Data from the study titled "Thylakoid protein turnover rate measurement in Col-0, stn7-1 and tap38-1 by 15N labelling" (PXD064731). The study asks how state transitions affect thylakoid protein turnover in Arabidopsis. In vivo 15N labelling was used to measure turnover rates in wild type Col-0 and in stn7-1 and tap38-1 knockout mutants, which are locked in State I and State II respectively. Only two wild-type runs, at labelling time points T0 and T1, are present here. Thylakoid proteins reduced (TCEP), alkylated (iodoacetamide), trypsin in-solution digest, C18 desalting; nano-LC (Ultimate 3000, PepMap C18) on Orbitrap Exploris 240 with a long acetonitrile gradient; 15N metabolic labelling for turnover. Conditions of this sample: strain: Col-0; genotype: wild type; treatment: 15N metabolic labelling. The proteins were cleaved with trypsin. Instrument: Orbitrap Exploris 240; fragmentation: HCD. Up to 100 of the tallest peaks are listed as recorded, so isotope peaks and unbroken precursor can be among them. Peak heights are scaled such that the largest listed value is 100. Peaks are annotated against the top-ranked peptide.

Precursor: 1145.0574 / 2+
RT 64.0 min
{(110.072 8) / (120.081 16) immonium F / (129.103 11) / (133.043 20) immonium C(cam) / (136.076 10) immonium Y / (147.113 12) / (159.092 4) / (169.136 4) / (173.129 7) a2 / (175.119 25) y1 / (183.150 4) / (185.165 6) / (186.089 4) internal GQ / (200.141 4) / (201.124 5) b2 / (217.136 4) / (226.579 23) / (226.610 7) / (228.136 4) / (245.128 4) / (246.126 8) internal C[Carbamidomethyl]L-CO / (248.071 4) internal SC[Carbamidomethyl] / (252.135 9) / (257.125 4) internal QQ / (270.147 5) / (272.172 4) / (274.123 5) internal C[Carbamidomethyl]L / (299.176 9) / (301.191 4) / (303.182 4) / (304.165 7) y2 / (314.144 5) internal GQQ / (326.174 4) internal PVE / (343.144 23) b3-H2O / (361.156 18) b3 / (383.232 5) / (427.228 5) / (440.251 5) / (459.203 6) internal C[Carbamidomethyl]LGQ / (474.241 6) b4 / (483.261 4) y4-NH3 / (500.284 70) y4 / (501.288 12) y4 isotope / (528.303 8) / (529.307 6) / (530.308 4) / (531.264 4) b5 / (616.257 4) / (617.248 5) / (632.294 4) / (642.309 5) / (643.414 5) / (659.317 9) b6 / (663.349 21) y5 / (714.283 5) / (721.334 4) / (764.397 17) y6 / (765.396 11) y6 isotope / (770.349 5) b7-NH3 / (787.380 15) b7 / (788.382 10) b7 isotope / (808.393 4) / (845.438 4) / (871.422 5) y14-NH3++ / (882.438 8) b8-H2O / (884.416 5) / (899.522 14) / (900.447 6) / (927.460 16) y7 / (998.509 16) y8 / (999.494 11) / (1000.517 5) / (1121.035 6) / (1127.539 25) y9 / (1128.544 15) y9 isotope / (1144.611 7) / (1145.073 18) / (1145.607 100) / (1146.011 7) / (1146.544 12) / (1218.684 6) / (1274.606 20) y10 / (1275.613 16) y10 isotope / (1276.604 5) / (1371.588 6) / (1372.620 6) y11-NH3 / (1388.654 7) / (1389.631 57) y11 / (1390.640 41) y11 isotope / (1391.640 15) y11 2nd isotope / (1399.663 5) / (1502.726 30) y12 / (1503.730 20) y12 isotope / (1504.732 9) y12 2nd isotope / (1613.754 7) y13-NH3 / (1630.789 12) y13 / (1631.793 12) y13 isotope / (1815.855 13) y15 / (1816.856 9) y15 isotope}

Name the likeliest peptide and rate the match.
1) LSC[Carbamidomethyl]LGQQIN[Deamidated]FEAYTYPVER (confident)

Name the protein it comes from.
Thylakoid lumenal 29 kDa protein, chloroplastic (TL29, P82281), residues 323 to 341 (shared; other genes: 2).

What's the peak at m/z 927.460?
The peak at m/z 927.460 is the ion y7, which here means the last 7 residues (YTYPVER), charge 1+.